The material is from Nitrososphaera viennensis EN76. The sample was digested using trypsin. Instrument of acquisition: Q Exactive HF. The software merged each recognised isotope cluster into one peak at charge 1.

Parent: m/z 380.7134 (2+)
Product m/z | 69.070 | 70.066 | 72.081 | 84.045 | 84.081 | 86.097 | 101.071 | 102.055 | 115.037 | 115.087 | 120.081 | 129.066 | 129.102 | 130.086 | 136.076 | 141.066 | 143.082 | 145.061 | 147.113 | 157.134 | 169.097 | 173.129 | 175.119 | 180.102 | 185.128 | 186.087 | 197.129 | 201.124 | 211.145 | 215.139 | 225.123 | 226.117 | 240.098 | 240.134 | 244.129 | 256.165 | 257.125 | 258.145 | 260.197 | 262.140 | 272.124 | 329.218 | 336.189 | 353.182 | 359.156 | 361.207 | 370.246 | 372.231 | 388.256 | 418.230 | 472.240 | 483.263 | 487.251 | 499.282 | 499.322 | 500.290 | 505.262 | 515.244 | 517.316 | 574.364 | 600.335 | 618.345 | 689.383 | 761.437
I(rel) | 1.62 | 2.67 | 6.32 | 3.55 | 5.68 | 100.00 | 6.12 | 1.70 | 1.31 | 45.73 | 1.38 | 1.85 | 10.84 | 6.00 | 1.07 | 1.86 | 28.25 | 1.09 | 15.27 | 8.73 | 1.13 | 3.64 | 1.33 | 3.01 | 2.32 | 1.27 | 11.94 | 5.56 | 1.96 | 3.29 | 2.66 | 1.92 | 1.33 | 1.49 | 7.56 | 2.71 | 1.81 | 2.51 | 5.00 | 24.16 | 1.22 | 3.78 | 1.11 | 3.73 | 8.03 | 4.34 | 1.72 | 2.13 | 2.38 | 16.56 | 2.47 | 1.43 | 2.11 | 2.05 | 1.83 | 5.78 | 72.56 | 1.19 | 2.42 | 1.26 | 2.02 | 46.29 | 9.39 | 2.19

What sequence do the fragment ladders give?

Precursor neutral mass is 759.412 Da (m/z 380.7134, charge state 2+).

y series, reading in from the C-terminus, initial value water plus a proton (19.018):
y1 147.113: +128.095 = K
y2 262.140: +115.027 = D
y3 361.207: +99.067 = V
y4 418.230: +57.023 = G
y5 505.262: +87.032 = S
y6 618.345: +113.083 = L/I
y7 689.383: +71.038 = A
From: last y ion; to: whole peptide (MH+); difference: 71.04 = A

b series (read from the N-terminus; start 1.007, a proton):
b2 143.082: +142.075 = tentatively A + A
b3 256.165: +113.083 = L/I
b(n) 499.282: +243.117 = a gap consistent with D + K, or G + W, or R + S
From the last b ion to the whole peptide (MH+ - H2O): 243.13 = a gap consistent with D + K, or R + S

The matching sequence is AAISGVDK, which has a calculated mass of 759.413 Da. Caveat: nothing in these steps tells L from I.

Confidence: 0.99
Labelled peaks: imm(V) (72.081), imm(K-NH3) (84.081), imm(L/I) (86.097), a2 (115.087), y1-H2O (129.102), y1-NH3 (130.086), b2 (143.082), int(SG) (145.061), y1 (147.113), int(AI-CO) (157.134), int(IS-CO) (173.129), int(AI) (185.128), int(IS) (201.124), int(ISG-H2O) (240.134), y2-H2O (244.129), b3 (256.165), int(ISG) (258.145), y2 (262.140), int(GVD) (272.124), y7-H2O^2 (336.189), int(SGVD) (359.156), y3 (361.207), y4 (418.230), y5-H2O (487.251), b6 (499.282), y5 (505.262), y6-H2O (600.335), y6 (618.345), y7 (689.383)